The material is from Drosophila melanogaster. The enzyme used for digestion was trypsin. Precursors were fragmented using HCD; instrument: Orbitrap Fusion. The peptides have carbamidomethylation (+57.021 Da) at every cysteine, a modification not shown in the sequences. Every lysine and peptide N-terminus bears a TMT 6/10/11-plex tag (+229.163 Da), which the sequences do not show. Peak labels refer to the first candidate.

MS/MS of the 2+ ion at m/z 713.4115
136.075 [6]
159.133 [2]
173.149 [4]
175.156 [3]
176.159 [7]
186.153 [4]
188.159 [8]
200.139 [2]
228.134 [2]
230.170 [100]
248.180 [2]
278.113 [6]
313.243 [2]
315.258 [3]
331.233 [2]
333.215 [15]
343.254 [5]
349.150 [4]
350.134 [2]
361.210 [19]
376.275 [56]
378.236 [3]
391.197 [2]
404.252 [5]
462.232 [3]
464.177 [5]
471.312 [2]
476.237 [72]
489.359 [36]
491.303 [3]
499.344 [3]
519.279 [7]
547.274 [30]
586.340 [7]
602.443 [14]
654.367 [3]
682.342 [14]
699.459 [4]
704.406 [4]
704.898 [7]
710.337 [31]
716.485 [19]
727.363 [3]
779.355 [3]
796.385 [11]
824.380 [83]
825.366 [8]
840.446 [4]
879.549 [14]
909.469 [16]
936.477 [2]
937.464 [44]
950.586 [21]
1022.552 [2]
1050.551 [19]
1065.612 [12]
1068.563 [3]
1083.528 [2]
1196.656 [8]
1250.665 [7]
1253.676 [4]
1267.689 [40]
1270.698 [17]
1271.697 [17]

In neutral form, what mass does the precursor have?
Taking the proton mass 1.00728 off the m/z and then multiplying by 2 gives 1424.808 Da.

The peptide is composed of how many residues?
The peptide is 8 residues long.

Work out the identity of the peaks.
136.075 = imm(Y); 200.139 = NI-CO internal; 228.134 = NI internal; 230.170 = tag ion; 278.113 = YN internal; 333.215 = a(1); 349.150 = AYN internal; 350.134 = DAY internal; 361.210 = b(1); 376.275 = y(1); 391.197 = YNI internal; 462.232 = AYNI internal; 464.177 = DAYN internal; 476.237 = b(2); 489.359 = y(2); 519.279 = a(3); 547.274 = b(3); 602.443 = y(3); 682.342 = a(4); 699.459 = y(4)-NH3; 704.406 = precursor-H2O 2+; 704.898 = precursor-NH3 2+; 710.337 = b(4); 716.485 = y(4); 796.385 = a(5); 824.380 = b(5); 879.549 = y(5); 909.469 = a(6); 937.464 = b(6); 950.586 = y(6); 1022.552 = a(7); 1050.551 = b(7); 1065.612 = y(7)

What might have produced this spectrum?
MDAYNIIK (high)

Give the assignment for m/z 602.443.
m/z 602.443 is y(3): the last 3 residues (IIK), charge 1+.

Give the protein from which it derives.
IP17216p (RpL23a, A1A6X4), residues 184 to 191.